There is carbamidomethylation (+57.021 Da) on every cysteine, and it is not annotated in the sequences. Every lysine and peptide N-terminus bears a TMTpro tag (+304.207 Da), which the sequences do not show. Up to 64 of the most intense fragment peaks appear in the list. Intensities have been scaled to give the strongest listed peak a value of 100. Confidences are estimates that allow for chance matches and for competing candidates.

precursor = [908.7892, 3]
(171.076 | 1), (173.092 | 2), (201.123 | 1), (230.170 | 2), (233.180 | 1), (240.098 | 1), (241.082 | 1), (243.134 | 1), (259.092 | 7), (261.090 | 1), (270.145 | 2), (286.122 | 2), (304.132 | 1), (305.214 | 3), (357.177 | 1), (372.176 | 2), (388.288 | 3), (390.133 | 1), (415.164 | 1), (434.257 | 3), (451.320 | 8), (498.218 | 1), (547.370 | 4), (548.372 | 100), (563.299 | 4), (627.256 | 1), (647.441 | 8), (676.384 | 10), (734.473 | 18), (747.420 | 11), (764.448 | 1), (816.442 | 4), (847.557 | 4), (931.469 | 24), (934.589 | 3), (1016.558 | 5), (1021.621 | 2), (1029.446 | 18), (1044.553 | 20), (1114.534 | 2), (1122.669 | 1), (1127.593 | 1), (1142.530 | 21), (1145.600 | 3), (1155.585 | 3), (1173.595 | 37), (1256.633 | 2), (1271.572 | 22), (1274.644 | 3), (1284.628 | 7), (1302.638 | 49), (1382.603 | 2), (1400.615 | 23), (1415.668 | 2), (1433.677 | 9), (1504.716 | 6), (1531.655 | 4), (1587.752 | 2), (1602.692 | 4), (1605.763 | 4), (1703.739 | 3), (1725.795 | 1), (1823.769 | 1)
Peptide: EELAS(+79.97)DLEEMATSSISVPK
Assignment confidence: 99%
Runners-up: -
Elemental formula: C101[13C]14H193N22[15N]4O44PS
Mass error: -0.6 ppm
Explained intensity: 90%
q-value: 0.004
Order not shown by the fragments: S5-D6
Explained peaks: AT internal (173.092) | SI internal (201.123) | EE-H2O internal (241.082) | EL internal (243.134) | EE internal (259.092) | EM internal (261.090) | MAT-H2O internal (286.122) | MAT internal (304.132) | intact tag (305.214) | LEE internal (372.176) | EEM internal (390.133) | b1 (434.257) | y1 (451.320) | y2 (548.372) | b2 (563.299) | y3 (647.441) | b3 (676.384) | y4 (734.473) | b4 (747.420) | b5-H3PO4 (816.442) | y5 (847.557) | b6-H3PO4 (931.469) | y6 (934.589) | y7 (1021.621) | b6 (1029.446) | b7-H3PO4 (1044.553) | a7 (1114.534) | y8 (1122.669) | b7 (1142.530) | b8-H3PO4 (1173.595) | b8 (1271.572) | b9-H3PO4 (1302.638) | b9-H2O (1382.603) | b9 (1400.615) | b10-H3PO4 (1433.677) | b11-H3PO4 (1504.716) | b10 (1531.655) | b11 (1602.692) | b12-H3PO4 (1605.763) | b12 (1703.739)

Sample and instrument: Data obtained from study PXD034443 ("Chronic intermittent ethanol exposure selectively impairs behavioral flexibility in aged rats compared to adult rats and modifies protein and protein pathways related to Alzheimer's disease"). This sample is of Rattus norvegicus origin. Sample details: material: hippocampus; time: aged (70 weeks old at start); tmt mix: ethanol gavage and water gavage rats; fraction: 14. The sample was digested using trypsin. What were the spectra measured on? Q Exactive HF.